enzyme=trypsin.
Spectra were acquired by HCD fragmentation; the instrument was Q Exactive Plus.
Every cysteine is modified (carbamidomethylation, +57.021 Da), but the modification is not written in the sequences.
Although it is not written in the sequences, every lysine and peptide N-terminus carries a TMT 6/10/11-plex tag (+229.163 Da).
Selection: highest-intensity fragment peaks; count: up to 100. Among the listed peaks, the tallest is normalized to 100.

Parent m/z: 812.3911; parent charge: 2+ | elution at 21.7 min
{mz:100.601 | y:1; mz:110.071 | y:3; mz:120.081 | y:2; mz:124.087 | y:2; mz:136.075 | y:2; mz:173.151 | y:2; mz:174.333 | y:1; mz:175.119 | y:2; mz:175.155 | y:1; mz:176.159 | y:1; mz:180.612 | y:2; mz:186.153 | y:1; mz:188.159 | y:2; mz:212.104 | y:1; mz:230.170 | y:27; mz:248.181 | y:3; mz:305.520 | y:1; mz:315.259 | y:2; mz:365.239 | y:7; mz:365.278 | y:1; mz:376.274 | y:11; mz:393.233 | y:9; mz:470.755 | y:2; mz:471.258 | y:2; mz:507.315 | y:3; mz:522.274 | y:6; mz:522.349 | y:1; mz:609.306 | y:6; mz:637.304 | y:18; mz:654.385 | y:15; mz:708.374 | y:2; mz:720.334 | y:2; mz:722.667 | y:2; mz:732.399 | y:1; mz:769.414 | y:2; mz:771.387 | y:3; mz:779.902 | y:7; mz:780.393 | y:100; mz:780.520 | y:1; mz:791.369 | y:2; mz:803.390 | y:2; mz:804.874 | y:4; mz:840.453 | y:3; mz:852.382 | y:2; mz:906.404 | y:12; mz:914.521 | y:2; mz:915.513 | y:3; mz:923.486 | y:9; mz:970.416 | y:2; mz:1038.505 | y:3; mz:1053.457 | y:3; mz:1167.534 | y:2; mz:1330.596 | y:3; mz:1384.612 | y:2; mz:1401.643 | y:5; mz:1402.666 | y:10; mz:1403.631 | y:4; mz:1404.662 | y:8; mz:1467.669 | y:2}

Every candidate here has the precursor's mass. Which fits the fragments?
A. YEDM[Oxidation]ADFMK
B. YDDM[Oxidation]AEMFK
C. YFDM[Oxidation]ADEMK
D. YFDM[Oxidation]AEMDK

The peptide is YEDM[Oxidation]ADFMK (A).

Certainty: 0.99
Fragment annotation: 376.27 is y1, 507.32 is y2, 654.39 is y3, 769.41 is y4, 840.45 is y5, 393.23 is b1, 522.27 is b2, 637.30 is b3, 970.42 is b6, 923.49 is y6-CH4SO, 906.40 is b6-CH4SO, 365.24 is a1, 609.31 is a3, 780.39 is prec-CH4SO(2+), 803.39 is prec-H2O(2+), 120.08 is immonium F, 136.08 is immonium Y, 230.17 is whole tag